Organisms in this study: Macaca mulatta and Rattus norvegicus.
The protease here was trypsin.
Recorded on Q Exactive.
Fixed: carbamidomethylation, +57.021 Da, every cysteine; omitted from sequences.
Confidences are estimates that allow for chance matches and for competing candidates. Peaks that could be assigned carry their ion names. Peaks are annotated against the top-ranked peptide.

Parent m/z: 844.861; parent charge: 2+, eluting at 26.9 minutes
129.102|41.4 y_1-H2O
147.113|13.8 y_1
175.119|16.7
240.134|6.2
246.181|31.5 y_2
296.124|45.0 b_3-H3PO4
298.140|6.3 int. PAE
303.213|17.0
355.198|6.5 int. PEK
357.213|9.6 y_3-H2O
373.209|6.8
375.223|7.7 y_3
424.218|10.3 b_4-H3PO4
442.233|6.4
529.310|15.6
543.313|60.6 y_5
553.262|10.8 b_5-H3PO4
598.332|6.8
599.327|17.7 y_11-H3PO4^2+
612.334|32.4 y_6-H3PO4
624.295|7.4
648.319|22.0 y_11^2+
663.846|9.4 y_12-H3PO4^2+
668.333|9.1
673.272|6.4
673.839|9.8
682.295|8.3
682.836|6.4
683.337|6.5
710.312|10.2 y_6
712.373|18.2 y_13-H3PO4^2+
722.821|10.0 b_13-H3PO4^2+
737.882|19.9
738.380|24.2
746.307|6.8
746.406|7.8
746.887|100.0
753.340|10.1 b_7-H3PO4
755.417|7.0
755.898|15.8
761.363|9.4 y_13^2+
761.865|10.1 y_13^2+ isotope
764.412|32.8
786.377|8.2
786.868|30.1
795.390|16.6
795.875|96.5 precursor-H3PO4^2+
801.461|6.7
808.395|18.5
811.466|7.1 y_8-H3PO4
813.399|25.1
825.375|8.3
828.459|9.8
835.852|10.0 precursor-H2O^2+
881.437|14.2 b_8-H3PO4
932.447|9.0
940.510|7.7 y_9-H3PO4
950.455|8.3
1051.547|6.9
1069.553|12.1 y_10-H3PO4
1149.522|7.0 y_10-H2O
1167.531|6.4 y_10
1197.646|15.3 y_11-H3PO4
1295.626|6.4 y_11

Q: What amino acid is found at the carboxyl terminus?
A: Residue: lysine (K).

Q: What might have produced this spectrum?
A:
- S[Phospho]PEKEEAKS[Phospho]PAEVK, probability 0.99